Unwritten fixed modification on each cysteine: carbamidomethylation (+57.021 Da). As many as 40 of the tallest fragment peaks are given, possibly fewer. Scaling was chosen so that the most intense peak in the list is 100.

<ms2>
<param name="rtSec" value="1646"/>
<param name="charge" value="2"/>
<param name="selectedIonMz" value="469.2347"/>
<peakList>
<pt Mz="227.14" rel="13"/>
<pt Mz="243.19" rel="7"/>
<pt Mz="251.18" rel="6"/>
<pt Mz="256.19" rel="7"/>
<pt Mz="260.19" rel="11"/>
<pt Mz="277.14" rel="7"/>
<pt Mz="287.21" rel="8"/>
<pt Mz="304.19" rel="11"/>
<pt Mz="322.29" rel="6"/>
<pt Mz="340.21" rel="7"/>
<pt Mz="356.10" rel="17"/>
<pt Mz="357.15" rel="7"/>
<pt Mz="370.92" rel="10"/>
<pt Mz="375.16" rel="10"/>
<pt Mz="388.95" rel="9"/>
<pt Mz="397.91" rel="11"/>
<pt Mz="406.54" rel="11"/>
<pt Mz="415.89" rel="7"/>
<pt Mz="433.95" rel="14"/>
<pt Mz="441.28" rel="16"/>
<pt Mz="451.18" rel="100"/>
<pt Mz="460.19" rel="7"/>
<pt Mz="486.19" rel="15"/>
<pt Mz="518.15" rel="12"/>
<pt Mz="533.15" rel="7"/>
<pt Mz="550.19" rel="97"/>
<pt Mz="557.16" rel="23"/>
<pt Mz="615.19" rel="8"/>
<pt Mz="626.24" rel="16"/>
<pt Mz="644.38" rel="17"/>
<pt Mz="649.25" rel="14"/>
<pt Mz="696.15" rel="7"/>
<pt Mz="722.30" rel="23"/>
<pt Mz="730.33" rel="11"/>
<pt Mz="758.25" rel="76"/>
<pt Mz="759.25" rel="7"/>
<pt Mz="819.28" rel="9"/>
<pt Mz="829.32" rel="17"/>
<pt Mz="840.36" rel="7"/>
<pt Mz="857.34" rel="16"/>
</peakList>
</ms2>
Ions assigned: 260.19 = y2 +LK | 388.95 = y3 +E | 518.15 = y4 +E | 722.30 = y6 +GF | 243.19 = y2-NH3 | 819.28 = y7-NH3 | 256.19 = b3-NH3 | 460.19 = p-H2O++
Likeliest peptide: TNGFEELK, probability 90%
Modifications: none | Formula: C41H64N10O15 | Theoretical neutral mass: 936.4553 Da | Precursor error: -0.4 ppm | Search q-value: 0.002 | Source protein: Assimilatory nitrate reductase catalytic subunit (nasC, P42434) | Protein positions: 264-271 | Taxon: Bacillus subtilis | Precursor neutral mass: 936.455 Da | Order taken from the database: T1-N2, G3-F4, L7-K8

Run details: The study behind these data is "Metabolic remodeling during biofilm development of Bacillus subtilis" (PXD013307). Taxonomy: Bacillus subtilis subsp. subtilis NCIB 3610 = ATCC 6051 = DSM 10. Conditions of this sample: strain: NCIB 3610; material: pellicle biofilm cells; time: 28 h. Protease: trypsin. Frag. method: HCD. Fragments were measured at unit resolution, so match them within 0.5 m/z.